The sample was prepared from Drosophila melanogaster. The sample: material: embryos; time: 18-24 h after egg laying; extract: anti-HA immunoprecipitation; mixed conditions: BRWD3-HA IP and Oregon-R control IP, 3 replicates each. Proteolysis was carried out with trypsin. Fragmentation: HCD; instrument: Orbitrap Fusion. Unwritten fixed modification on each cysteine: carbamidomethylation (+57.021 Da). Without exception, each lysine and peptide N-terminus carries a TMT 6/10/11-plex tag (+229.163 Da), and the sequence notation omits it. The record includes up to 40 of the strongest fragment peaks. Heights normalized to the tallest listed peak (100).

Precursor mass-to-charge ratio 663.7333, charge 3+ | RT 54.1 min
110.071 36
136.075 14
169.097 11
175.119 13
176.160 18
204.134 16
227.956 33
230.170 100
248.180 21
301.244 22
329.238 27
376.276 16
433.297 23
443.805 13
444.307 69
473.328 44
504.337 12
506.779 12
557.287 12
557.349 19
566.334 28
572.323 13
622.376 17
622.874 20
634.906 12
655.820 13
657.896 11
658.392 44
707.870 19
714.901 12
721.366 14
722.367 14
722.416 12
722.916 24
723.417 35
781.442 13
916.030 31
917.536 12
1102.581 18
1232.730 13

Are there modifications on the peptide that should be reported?
No, nothing to report.

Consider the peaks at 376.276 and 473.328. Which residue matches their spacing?
Taking the difference yields 97.052, in agreement with proline (P), residue mass 97.053.

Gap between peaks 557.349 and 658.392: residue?
The observed gap, 101.043, agrees with the residue mass of threonine (T), 101.048.

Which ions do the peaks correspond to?
376.276 [y1+ +K]; 473.328 [y2+ +P]; 444.307 [y4++ +GK]; 1232.730 [y7+ +TED]; 781.442 [y10++ +ETV]; 329.238 [b1+ +V]; 557.349 [b3+ +VE]; 658.392 [b4+ +T]; 1102.581 [b8+]; 301.244 [a1+]; 230.170 [tag ion]

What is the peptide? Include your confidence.
* VVETVTEDGKPK: 99%

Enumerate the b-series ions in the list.
b1, b3, b4 and b8.

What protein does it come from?
Titin (sls, Q9I7U4), residues 9377 to 9388.

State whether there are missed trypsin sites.
The peptide contains none.

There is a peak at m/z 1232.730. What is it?
m/z 1232.730 corresponds to y7+, i.e. the last 7 residues (TEDGKPK), charge 1+.